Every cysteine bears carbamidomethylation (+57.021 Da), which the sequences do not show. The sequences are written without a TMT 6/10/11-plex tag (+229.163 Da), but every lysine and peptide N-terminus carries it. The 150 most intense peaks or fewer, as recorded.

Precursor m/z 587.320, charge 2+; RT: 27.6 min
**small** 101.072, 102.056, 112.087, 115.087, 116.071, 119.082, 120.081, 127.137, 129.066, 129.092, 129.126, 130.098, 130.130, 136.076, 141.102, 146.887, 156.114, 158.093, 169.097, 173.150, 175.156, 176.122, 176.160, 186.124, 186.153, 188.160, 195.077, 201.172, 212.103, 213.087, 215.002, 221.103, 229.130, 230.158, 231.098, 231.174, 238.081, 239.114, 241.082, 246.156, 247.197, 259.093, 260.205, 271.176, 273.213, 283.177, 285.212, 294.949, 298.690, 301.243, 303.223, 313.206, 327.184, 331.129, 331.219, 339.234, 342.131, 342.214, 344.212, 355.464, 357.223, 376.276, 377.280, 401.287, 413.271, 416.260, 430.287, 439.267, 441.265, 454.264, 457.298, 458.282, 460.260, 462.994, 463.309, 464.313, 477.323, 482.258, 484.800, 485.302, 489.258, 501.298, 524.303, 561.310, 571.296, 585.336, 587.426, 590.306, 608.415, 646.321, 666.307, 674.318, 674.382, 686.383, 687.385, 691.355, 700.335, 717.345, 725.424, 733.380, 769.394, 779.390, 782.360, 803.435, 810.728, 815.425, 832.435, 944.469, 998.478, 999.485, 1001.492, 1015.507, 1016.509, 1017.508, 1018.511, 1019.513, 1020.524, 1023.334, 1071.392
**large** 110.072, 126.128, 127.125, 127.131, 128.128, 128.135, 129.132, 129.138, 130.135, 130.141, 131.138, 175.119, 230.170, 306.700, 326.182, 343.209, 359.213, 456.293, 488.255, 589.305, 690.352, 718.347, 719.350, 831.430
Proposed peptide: EETEIPAR
Reliability: 99%
Modifications: only the fixed ones
Chemical formula: C47[13C]4H85N12[15N]O18
Calculated monoisotopic mass: 1172.6240 Da
Matched intensity: 76%
Backbone bonds with an ion: 7 of 7
Source protein: Caveolae-associated protein 3 (Cavin3, Q91VJ2)
Fragment assignments:
Imm-E 102.056
Imm-R-NH3 112.087
reporter ion 126.128
reporter ion 127.125
reporter ion 127.131
reporter ion 127.137
reporter ion 128.128
reporter ion 128.135
reporter ion 129.126
reporter ion 129.132
reporter ion 129.138
reporter ion 130.130
reporter ion 130.135
reporter ion 130.141
reporter ion 131.138
internal-PA-CO 141.102
y1-NH3 158.093
internal-PA 169.097
y1 175.119
y1 13C 176.122
internal-ET-H2O 213.087
y2-NH3 229.130
cleaved tag 230.170
internal-ET 231.098
cleaved tag 13C 231.174
y2 246.156
y3-NH3 326.182
y3-NH3 13C 327.184
a1 331.219
y3 343.209
y3 13C 344.212
b1 359.213
y4-NH3 439.267
y4 456.293
y4 13C 457.298
a2 460.260
b2 488.255
b2 13C 489.258
a3 561.310
b3-H2O 571.296
y5 585.336
b3 589.305
b3 13C 590.306
y6 686.383
y6 13C 687.385
a4 690.352
a4 13C 691.355
b4-H2O 700.335
b4 718.347
b4 13C 719.350
a5 803.435
y7 815.425
b5 831.430
b5 13C 832.435

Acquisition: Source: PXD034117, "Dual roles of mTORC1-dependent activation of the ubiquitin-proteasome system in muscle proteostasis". The sample originates from Mus musculus. Sample details: material: skeletal muscle. The protein sample was treated with trypsin for digestion. Measurements were performed with Q Exactive HF as the instrument.